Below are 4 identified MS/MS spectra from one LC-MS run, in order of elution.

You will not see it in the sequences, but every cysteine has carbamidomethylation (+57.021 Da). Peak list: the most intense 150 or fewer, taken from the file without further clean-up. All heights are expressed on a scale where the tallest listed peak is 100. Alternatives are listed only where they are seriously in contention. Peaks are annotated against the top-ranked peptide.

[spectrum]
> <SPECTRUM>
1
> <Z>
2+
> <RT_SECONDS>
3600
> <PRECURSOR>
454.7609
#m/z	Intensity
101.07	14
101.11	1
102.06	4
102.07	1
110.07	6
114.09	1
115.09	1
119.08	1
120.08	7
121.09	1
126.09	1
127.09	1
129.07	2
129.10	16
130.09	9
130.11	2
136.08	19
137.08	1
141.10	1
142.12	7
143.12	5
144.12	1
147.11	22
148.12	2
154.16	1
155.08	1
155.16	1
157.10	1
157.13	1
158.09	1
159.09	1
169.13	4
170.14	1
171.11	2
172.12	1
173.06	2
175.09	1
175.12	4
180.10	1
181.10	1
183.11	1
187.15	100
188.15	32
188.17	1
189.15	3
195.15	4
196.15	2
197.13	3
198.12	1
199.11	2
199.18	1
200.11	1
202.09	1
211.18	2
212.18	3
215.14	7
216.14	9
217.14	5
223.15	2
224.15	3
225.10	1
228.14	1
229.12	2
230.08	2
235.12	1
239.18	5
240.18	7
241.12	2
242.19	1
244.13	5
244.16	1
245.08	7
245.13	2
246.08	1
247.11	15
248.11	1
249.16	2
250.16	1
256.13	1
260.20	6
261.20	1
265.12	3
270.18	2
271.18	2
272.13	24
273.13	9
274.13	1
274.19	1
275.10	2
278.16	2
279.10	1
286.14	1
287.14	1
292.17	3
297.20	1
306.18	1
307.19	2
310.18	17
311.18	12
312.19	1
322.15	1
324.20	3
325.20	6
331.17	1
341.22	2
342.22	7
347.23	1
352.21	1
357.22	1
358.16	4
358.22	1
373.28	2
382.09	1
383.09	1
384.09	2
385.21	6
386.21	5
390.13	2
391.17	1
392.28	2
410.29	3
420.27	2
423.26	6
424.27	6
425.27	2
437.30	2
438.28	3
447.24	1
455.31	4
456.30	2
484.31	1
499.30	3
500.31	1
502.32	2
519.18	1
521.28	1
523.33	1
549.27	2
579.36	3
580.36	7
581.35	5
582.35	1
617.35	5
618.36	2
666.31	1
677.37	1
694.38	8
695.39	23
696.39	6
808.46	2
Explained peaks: a2 (187.15) | a2 iso1 (188.15) | internal DGV (272.13) | y1 (147.11) | immonium Y (136.08) | y2 (310.18) | y1-H2O (129.10) | internal DGV iso1 (273.13) | y1-NH3 (130.09) | y6 (694.38) | b2 (215.14) | internal IDGV (385.21) | y3 (423.26) | a2 iso2 (189.15) | y5 (579.36) | y2-H2O (292.17) | b2-H2O (197.13) | internal GVL (270.18) | y1-H2O iso1 (130.11) | y1 iso1 (148.12) | immonium Y iso1 (137.08) | internal IDG (286.14) | immonium K (101.11) | internal DGV iso2 (274.13)
Possible sequences:
1. TIDGVLYK - probable, 95%
Modified residues: none
Formula: C42H69N9O13
Calculated mass: 907.5015 Da
Mass error: +6.3 ppm

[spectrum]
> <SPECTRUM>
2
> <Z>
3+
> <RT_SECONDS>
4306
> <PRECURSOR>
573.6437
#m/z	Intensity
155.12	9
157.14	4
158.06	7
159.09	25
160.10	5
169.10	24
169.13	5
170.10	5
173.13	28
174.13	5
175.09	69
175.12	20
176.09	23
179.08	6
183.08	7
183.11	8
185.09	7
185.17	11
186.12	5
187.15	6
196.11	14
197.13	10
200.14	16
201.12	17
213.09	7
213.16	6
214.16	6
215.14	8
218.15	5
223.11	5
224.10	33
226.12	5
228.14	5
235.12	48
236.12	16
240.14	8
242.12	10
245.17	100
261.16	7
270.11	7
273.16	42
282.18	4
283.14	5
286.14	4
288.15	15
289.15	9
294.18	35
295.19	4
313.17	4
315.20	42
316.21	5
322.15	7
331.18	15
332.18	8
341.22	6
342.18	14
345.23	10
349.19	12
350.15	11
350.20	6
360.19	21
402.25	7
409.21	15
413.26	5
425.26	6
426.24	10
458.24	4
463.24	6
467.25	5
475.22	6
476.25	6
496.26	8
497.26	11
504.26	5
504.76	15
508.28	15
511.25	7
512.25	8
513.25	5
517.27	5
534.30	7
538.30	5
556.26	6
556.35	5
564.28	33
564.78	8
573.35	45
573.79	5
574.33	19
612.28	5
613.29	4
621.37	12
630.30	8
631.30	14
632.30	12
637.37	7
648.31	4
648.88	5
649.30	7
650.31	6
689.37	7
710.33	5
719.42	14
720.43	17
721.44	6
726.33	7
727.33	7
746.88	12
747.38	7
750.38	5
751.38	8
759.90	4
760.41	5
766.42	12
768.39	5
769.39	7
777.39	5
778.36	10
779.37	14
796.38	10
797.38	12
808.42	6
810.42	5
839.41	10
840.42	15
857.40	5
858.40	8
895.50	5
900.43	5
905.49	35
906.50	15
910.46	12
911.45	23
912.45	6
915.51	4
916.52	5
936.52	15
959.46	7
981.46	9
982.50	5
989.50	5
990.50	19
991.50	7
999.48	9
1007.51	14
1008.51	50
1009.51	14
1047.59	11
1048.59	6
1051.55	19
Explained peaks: y2 (294.18) | a2 (173.13) | b2 (201.12) | y6 (720.43) | y3 (409.21) | y4 (508.28) | y5 (621.37) | y10 (1047.59) | b11 (999.48) | b2-H2O (183.11) | b3-H2O (240.14) | y15-NH3++ (751.38) | y6 iso1 (721.44) | y10 iso1 (1048.59) | y15++ iso1 (760.41) | y16++ (810.42) | b10 (900.43) | y15++ (759.90) | y2 iso1 (295.19)
Possible sequences:
1. VTGNDGKGNGVVIVDFK - probable, 90%
Modified residues: none
Formula: C75H123N21O25
Calculated mass: 1717.8999 Da
Mass error: +5.4 ppm

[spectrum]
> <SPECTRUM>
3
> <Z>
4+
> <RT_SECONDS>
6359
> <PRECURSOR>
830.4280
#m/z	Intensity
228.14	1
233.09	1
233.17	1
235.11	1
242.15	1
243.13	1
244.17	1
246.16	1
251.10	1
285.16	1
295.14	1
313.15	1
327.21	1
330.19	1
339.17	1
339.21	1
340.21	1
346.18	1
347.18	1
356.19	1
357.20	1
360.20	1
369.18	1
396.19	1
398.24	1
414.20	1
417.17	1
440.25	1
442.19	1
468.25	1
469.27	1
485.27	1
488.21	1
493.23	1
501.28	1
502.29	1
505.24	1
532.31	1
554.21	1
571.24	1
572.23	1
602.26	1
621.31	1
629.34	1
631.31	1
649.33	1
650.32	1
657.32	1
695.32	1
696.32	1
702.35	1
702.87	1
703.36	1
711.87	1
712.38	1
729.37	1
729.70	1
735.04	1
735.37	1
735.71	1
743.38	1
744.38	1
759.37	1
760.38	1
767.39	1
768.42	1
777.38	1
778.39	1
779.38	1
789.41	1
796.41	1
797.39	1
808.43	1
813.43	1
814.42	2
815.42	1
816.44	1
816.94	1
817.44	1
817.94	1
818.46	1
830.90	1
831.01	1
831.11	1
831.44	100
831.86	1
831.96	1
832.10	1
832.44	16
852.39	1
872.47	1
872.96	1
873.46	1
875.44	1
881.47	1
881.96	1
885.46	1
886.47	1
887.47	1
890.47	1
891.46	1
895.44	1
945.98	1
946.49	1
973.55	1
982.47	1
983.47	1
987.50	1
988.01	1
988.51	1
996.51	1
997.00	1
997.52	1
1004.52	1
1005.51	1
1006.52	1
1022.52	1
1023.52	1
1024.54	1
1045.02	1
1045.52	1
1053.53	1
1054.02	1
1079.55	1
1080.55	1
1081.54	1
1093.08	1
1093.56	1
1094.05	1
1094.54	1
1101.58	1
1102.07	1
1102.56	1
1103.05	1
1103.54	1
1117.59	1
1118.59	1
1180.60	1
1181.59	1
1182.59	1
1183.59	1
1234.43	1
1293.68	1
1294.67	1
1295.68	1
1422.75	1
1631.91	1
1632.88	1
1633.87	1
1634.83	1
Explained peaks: y7 (814.42) | y15++ iso1 (816.94) | y15++ iso2 (817.44) | y11 iso1 (1181.59) | y4 (501.28) | y15++ (816.44) | y8 (885.46) | y11 (1180.60) | y7 iso1 (815.42) | y8 iso1 (886.47) | y15++ iso3 (817.94) | y11 iso2 (1182.59) | internal PNT (313.15) | internal PNTEE (571.24) | internal GVQ (285.16) | internal QIN (356.19) | b7 (777.38) | y10 (1079.55) | internal EPLQ (468.25) | y20++ (1101.58) | b2 (251.10) | y4 iso1 (502.29) | y9-NH3 (1005.51) | y9 (1022.52) | y6 (743.38) | internal GVQI (398.24) | b8-H2O (872.47) | y9 iso1 (1023.52) | b3-H2O (346.18) | b7 iso1 (778.39) | y12 (1293.68) | b9 (1004.52) | internal PNTE (442.19) | b6 (649.33) | y6 iso1 (744.38) | internal PNT-H2O (295.14) | y18-NH3++ iso2 (988.51) | b10 iso1 (1118.59) | y18-NH3++ (987.50) | b10 (1117.59) | y8 iso2 (887.47) | b8 (890.47) | b2-H2O (233.09) | b4 (493.23) | b6-H2O (631.31) | y5 (629.34) | y13-NH3++ (702.87) | y19+++ (702.35) | y9-NH3 iso1 (1006.52) | y7-NH3 (797.39) | b7-H2O (759.37) | y7-H2O (796.41) | y18-NH3++ iso1 (988.01) | internal QIN iso1 (357.20)
Possible sequences:
1. YSLEGVQINLPNTEEPLQITGHAANQPQTR - confident, 99%
Modified residues: none
Formula: C143H228N42O49
Calculated mass: 3317.6640 Da
Mass error: +5.7 ppm

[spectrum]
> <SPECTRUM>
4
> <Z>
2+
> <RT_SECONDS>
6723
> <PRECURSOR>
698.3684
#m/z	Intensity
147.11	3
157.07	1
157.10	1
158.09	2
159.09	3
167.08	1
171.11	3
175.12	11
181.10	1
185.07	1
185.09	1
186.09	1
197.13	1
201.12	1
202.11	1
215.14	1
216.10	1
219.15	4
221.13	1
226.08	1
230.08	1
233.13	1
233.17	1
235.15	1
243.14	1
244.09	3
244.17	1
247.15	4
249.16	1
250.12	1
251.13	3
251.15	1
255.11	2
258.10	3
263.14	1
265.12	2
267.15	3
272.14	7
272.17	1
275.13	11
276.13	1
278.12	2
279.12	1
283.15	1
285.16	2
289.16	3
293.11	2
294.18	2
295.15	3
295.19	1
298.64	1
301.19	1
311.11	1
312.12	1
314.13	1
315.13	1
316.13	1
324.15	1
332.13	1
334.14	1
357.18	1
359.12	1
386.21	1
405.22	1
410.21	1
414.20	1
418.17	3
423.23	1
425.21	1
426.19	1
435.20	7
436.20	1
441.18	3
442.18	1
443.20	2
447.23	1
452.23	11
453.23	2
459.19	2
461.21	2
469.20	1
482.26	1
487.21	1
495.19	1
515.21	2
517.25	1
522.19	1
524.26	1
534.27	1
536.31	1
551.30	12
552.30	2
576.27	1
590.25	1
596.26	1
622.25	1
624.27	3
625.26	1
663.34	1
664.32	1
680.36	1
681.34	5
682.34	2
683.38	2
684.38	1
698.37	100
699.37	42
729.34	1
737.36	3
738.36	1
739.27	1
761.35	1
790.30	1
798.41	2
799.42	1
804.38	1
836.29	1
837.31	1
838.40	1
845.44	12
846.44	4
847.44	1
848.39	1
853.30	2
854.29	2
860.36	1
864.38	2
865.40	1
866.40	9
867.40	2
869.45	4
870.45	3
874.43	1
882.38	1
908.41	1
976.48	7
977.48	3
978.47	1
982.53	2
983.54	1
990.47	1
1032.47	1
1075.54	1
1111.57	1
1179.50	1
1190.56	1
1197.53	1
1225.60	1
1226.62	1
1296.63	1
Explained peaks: parent++ (698.37) | y7 (869.45) | b3-H2O (267.15) | b2 (171.11) | y1 (147.11) | y7 iso1 (870.45) | y2 (294.18) | y8 (982.53) | b3 (285.16) | y6 (798.41) | y5 (683.38) | b4 (414.20) | y3 (423.23) | y8 iso1 (983.54) | y5 iso1 (684.38) | y9 (1111.57) | y10 iso1 (1226.62) | y3-H2O (405.22) | y4 (536.31) | y10 (1225.60) | a4 (386.21) | y2 iso1 (295.19)
Possible sequences:
1. VANEIADFLEFK - probable, 90%
Modified residues: none
Formula: C65H98N14O20
Calculated mass: 1394.7082 Da
Mass error: +10.1 ppm

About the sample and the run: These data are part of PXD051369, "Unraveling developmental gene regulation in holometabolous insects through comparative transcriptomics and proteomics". The material is from Bombyx mori. The peptides come from proteins digested with trypsin. Instrument = Orbitrap Exploris 480; fragmentation = HCD.